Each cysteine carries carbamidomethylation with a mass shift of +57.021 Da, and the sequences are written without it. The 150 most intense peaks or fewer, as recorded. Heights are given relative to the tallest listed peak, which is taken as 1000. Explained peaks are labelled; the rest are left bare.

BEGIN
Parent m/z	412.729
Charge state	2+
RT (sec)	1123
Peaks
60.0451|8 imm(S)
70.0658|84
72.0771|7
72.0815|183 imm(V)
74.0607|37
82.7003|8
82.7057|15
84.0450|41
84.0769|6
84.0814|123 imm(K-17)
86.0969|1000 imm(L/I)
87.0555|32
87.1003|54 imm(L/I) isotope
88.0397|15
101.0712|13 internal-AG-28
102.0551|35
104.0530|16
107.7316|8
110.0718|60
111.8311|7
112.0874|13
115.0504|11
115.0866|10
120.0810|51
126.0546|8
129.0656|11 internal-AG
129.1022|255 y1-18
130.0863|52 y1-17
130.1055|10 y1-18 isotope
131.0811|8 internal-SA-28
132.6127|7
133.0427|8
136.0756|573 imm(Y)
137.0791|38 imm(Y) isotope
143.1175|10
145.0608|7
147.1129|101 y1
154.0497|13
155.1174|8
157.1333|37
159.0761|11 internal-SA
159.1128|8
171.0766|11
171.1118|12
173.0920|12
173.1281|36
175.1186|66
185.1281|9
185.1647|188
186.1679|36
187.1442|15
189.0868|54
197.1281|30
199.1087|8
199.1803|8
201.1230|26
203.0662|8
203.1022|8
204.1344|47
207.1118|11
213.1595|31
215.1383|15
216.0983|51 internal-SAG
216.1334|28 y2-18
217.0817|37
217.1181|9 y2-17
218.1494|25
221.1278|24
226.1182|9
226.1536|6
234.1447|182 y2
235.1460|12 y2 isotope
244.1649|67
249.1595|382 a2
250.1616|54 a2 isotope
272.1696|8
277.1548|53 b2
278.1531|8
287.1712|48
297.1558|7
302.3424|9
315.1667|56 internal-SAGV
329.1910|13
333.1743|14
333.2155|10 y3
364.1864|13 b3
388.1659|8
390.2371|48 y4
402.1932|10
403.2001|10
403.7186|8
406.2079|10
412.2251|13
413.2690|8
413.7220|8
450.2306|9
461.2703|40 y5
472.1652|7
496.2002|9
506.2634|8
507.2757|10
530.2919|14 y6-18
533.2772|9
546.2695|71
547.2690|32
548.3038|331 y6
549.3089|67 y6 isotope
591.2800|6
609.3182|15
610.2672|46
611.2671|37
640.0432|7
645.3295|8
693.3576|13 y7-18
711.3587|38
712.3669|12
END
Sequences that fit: {"LYSAGVSK": 0.99}
Formula: C37H61N9O12
Calculated monoisotopic mass: 823.4440 Da
Intensity explained: 67%
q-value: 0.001
Residues the ladder does not order: L1-Y2

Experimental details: The protease used was trypsin.